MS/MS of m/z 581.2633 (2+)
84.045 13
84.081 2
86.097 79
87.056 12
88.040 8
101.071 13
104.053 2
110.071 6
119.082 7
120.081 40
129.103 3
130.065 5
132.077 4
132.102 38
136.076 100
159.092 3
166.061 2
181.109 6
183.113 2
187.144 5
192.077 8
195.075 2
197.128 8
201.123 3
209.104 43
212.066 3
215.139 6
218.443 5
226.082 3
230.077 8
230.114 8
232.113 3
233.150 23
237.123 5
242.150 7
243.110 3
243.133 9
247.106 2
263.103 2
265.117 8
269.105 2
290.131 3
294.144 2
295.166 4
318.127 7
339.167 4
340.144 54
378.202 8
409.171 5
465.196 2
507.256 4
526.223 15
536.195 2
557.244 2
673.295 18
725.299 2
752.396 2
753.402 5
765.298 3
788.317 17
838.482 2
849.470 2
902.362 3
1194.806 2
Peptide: AHMWFDNQI
P(correct): 99%
Mods: none; Chemical formula: C53H72N14O14S; Precursor mass error: +4.1 ppm; Intensity explained: 61%; Backbone bonds with an ion: 7 of 8; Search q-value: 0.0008
Explained peaks: imm. Q-NH3 = 84.045 | imm. L/I = 86.097 | imm. N = 87.056 | imm. D = 88.040 | imm. Q = 101.071 | imm. M = 104.053 | imm. H = 110.071 | imm. F = 120.081 | y1 = 132.102 | imm. W = 159.092 | a2 = 181.109 | b2 = 209.104 | int. DN = 230.077 | y2-H2O = 242.150 | int. NQ = 243.110 | y2-NH3 = 243.133 | int. FD = 263.103 | int. HM = 269.105 | int. MW-CO = 290.131 | int. MW = 318.127 | b3 = 340.144 | int. MWF = 465.196 | b4 = 526.223 | b5 = 673.295 | b6 = 788.317 | b7 = 902.362

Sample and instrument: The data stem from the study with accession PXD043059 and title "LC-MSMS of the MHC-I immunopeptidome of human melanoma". This one is from Homo sapiens. Conditions of this sample: extract: MHC class I immunoprecipitated peptides. No protease was used to prepare these peptides. The instrument used was orbitrap.